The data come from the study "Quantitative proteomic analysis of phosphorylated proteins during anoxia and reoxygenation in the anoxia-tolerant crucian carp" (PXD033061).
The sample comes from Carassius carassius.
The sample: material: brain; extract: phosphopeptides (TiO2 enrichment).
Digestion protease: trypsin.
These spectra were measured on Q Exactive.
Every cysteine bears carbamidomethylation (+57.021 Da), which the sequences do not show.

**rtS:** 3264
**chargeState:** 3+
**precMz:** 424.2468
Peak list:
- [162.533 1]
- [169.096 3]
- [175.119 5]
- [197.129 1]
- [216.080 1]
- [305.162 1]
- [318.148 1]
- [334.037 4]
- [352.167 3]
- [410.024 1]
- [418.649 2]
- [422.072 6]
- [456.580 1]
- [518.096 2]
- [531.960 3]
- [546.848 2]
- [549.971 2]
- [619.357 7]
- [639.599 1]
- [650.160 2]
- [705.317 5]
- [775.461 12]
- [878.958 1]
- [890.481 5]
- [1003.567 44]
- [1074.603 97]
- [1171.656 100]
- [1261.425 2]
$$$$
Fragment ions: 169.096 is internal PA; 175.119 is y(1); 197.129 is b(2); 305.162 is y(2)-NH3; 619.357 is y(5); 775.461 is y(6); 890.481 is y(7); 1003.567 is y(8); 1074.603 is y(9); 1171.656 is y(10)
Proposed peptide: VPALDRPTVFR (99%)
Calculated monoisotopic mass: 1269.7194 Da
Mass error: -0.6 ppm
Share of listed intensity explained: 87%
Protein match: 5'-AMP-activated protein kinase subunit beta-1-like (LOC113109706, A0A6P6Q7U7)
Location: 70-80
Precursor neutral mass: 1269.719 Da
Order taken from the database: P7-F10